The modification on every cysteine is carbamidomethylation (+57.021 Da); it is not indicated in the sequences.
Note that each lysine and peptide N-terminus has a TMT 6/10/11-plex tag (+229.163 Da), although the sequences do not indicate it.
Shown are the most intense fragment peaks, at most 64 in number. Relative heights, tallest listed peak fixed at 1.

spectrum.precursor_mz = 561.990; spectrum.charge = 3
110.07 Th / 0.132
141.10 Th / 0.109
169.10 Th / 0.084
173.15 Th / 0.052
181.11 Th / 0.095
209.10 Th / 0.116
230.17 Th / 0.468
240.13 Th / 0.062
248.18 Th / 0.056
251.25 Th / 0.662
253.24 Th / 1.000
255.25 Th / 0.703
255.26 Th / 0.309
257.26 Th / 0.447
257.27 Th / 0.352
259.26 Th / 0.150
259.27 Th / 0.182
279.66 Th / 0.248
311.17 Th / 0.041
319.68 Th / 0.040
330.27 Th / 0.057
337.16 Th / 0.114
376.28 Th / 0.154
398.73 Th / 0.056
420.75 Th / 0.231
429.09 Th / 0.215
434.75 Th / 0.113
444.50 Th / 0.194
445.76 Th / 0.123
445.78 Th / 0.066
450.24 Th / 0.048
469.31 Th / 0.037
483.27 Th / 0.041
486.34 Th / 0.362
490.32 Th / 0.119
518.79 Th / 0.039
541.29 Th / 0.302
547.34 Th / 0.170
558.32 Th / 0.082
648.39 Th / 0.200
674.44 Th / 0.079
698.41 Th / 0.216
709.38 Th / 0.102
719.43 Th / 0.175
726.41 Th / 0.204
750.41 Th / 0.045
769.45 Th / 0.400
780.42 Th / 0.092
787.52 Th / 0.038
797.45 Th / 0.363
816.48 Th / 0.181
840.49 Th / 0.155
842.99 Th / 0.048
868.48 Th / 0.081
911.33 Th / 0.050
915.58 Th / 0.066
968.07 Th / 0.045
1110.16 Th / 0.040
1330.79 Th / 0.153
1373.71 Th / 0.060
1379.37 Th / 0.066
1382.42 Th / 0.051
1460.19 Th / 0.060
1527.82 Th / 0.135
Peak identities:
- cleaved tag, 230.17
- int PAA, 240.13
- b_3(2+), 279.66
- int PAAA, 311.17
- b_4-NH3(2+), 319.68
- y_1, 376.28
- b_7(2+), 434.75
- b_8(2+), 483.27
- y_2, 490.32
- b_9(2+), 518.79
- b_3-NH3, 541.29
- y_3, 547.34
- b_3, 558.32
- y_4, 648.39
- a_5, 698.41
- b_5-NH3, 709.38
- y_5, 719.43
- b_5, 726.41
- a_6, 769.45
- b_6-NH3, 780.42
- b_6, 797.45
- y_6, 816.48
- a_7, 840.49
- b_7, 868.48
Proposed sequence: GRDPAAAPATGNK
Reliability: 0.99
Chemical formula: C66[13C]8H124N20[15N]2O22
Theoretical neutral mass: 1682.9470 Da
Intensity explained: 37%
Bonds covered: 9 of 12
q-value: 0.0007
Precursor neutral mass: 1682.948 Da
Peptide ends: one end was not made by the enzyme
Order not fixed by the main ion series: G1-D3, P4-A5

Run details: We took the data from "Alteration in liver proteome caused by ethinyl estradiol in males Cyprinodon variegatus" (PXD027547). The sample analysed here came from Cyprinodon variegatus. Peptides were generated by digestion with trypsin. Mass spectrometer used: LTQ Orbitrap Elite.